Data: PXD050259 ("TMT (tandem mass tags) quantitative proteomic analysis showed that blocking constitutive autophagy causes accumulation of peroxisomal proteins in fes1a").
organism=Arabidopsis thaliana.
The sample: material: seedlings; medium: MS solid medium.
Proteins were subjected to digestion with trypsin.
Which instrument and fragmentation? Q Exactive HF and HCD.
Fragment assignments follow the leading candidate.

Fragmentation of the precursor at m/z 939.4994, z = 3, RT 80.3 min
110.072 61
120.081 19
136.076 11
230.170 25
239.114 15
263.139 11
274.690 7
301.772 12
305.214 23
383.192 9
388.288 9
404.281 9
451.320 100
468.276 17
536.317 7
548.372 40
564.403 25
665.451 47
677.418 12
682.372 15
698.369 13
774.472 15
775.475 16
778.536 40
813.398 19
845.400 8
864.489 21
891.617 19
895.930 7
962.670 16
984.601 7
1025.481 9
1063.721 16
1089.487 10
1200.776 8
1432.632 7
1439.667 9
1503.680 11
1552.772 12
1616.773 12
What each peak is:
ion	m/z
Imm-H	110.072
Imm-Y	136.076
int. HT	239.114
cleaved tag	305.214
y1	451.320
b1	468.276
y2	564.403
y3	665.451
b3	698.369
y4	778.536
b4	813.398
y5	891.617
y6	962.670
b6-CH4SO	1025.481
y7	1063.721
b6	1089.487
y8	1200.776
b9	1432.632
Assignment: (tmtpro)-YTEDM(ox)ELDDAIHTAILTLK(tmtpro)
P(correct): 99%
Other contenders: n/a
Modified residues: a TMTpro tag on the N-terminus, oxidation on M5 and a TMTpro tag on K19
Mass error: -1.7 ppm
Backbone bonds with an ion: 13 of 18
Observed mass: 2815.476 Da
Order not fixed by the main ion series: T2-E3, M5-E6, L7-D9, A10-I11